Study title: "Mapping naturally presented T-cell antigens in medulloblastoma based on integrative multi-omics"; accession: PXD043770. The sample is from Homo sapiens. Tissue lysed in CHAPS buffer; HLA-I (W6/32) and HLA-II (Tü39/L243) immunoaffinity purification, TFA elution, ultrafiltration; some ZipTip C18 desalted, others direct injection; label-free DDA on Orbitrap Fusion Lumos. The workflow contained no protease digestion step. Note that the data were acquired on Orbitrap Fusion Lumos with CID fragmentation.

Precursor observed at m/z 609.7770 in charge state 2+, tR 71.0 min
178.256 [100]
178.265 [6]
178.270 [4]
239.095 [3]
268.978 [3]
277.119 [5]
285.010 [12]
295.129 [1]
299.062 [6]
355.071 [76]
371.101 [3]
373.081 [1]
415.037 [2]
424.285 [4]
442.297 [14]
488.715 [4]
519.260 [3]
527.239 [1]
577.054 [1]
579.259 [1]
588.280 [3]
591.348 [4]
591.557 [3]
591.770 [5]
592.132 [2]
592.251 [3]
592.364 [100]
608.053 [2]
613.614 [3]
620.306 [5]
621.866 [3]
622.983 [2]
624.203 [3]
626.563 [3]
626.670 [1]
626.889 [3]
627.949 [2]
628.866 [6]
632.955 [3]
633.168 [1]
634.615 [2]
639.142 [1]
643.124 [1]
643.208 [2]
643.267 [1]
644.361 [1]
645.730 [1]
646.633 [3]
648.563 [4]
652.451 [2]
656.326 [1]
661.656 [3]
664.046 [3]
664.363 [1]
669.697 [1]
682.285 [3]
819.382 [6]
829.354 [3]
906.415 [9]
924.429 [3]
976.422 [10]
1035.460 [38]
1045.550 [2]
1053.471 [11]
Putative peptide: EIFFHYSEF
Confidence in the match: 99%
Modifications: none
Chemical formula: C61H75N11O16
Theoretical neutral mass: 1217.5393 Da
Error: +0.1 ppm
Bond coverage: 5 of 8
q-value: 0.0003
Protein match: Cold shock domain-containing protein E1 (CSDE1, O75534)
Organism: Homo sapiens
Peak annotations:
ion	m/z
y2	295.129
y5	682.285
y6	829.354
y7	976.422
y7^2	488.715
b7	924.429
b8	1053.471
b8^2	527.239
y2-18	277.119
b4-18	519.260
b5-18	656.326
b6-18	819.382
b7-18	906.415
b8-18	1035.460